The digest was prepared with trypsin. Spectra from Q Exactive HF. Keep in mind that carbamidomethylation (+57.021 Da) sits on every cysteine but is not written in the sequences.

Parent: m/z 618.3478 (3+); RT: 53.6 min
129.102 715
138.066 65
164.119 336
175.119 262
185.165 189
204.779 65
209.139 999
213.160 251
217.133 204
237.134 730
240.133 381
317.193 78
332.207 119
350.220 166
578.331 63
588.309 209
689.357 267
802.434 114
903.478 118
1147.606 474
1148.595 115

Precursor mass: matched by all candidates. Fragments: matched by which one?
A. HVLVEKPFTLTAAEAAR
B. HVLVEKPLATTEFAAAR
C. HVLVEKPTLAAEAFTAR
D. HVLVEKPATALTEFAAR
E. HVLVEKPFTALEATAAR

Answer: A
Tally of matched b and y ions: 10 for A, 6 for B, 5 for C, 6 for D and 8 for E.

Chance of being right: 0.99
Ions assigned:
175.119  y1
317.193  y3
588.309  y6
689.357  y7
802.434  y8
903.478  y9
1147.606  y11
237.134  b2
350.220  b3
578.331  b5
332.207  b3-H2O
209.139  a2
185.165  internal VL-CO
213.160  internal VL